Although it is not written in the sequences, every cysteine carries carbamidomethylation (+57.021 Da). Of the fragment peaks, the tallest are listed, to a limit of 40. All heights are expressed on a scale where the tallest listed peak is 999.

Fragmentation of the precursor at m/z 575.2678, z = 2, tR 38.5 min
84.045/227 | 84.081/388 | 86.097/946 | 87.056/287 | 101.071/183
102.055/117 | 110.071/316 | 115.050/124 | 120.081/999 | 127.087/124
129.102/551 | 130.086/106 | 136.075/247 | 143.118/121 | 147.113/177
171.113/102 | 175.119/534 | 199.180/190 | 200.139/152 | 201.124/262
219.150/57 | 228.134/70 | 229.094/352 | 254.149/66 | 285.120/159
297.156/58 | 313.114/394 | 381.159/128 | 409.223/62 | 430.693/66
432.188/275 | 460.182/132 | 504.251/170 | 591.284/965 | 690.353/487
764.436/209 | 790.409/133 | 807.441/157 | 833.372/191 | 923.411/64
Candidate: [Gln->pyro-Glu]-QSGGFVSNNTR (prob. 99%)
Matched intensity: 47%; Protein match: Uncharacterized protein (DPMN_194090, A0A9D3Y3I4); Stretches of unproven order: Q1-G4, N8-T10
Fragment ions:
y1: 175.12
y4: 504.25
y5: 591.28
y6: 690.35
b4: 313.11
b5: 460.18
a1: 84.05
a4: 285.12
a5: 432.19
imm. N: 87.06
imm. Q: 101.07
imm. F: 120.08

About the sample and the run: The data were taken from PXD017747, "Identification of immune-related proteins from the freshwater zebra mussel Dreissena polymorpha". Sample: Dreissena polymorpha. The proteins underwent trypsin digestion. Note that the instrument was Q Exactive HF.